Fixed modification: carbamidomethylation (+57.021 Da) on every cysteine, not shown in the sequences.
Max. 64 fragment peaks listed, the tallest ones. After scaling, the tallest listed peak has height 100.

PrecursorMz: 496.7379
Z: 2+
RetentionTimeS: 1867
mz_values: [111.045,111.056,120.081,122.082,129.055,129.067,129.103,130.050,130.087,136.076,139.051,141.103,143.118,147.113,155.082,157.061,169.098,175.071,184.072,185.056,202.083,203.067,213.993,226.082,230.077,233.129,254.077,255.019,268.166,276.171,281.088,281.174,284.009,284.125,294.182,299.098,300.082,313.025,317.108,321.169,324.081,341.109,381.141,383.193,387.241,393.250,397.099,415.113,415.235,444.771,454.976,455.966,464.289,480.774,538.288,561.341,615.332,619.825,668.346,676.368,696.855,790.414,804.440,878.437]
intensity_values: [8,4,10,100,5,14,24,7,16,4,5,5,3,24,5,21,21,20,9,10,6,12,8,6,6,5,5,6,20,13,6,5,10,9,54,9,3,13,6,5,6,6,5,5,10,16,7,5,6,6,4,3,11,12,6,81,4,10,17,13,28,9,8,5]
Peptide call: N[Deamidated]SNDPAVFK
Reliability: 0.80
Also possible: NSN[Deamidated]DPAVFK 0.20
Taxon: Homo sapiens
Measured neutral mass: 991.461 Da
Fragment matches, assuming the first: 120.08 is imm(F); 129.10 is y1-H2O; 130.09 is y1-NH3; 147.11 is y1; 175.07 is a2; 185.06 is b2-H2O; 203.07 is b2; 268.17 is internal PAV; 276.17 is y2-H2O; 281.17 is y5++; 284.13 is internal DPA; 294.18 is y2; 299.10 is b3-H2O; 300.08 is b3-NH3; 317.11 is b3; 383.19 is internal DPAV; 393.25 is y3; 415.11 is b4-NH3; 415.24 is internal PAVF; 464.29 is y4; 561.34 is y5; 676.37 is y6; 790.41 is y7

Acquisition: Derived from Homo sapiens. Proteolysis: trypsin. The fragmentation method was HCD.